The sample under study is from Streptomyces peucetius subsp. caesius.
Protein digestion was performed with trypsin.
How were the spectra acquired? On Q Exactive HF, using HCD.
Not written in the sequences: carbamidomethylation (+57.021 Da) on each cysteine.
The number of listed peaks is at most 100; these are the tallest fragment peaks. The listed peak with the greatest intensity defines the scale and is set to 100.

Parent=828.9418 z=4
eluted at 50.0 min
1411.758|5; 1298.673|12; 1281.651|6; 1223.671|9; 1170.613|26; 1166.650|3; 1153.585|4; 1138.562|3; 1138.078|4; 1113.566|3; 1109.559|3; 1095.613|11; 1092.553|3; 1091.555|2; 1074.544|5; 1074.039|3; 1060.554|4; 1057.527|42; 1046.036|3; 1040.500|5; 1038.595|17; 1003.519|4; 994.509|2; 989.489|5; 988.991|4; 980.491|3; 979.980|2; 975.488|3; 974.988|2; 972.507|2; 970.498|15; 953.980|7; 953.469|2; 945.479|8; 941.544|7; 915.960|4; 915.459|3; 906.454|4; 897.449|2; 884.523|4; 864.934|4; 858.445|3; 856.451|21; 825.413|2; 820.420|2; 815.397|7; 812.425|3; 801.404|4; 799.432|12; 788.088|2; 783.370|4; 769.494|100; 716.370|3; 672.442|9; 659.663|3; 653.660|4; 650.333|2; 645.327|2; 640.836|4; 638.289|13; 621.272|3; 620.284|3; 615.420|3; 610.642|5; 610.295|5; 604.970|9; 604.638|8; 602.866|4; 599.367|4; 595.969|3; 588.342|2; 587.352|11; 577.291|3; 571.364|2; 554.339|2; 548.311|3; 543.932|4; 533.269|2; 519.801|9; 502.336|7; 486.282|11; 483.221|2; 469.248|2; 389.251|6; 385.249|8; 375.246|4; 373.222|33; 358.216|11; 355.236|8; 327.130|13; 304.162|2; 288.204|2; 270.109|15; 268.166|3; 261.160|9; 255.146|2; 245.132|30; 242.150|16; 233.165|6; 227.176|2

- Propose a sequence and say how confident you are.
  PTTSNHPPLPAHGQGHVTFLGAGPGDPGLLTLR (confidence 0.99)

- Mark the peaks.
  int LGA at 242.150, int PGL at 268.166, int PGD at 270.109, y2 at 288.204, int GPGD at 327.130, y7^2+ at 385.249, y3 at 389.251, b5-18 at 483.221, y4 at 502.336, y10^2+ at 519.801, b16^3+ at 543.932, y11^2+ at 548.311, a6 at 610.295, b18^3+ at 610.642, y5 at 615.420, b6-18 at 620.284, b6-17 at 621.272, b6 at 638.289, b13-18^2+ at 645.327, b19^3+ at 659.663, y6 at 672.442, b21^3+ at 716.370, y7 at 769.494, b16^2+ at 815.397, b17^2+ at 864.934, y8 at 884.523, b18-18^2+ at 906.454, b18^2+ at 915.459, b18^2+ iso1 at 915.960, y9 at 941.544, b9 at 945.479, b30^3+ at 975.488, b19-18^2+ at 979.980, b19-17^2+ at 980.491, b19^2+ at 988.991, b19^2+ iso1 at 989.489, y10 at 1038.595, b21^2+ at 1074.039, b21^2+ iso1 at 1074.544, y11 at 1095.613, b22^2+ at 1109.559, b11 at 1113.566, b23^2+ at 1138.078, y12 at 1166.650, y13 at 1223.671

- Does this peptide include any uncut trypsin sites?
  It has none.

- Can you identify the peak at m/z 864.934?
  It is b17^2+ at m/z 864.934: the first 17 residues (PTTSNHPPLPAHGQGHV), charge 2+.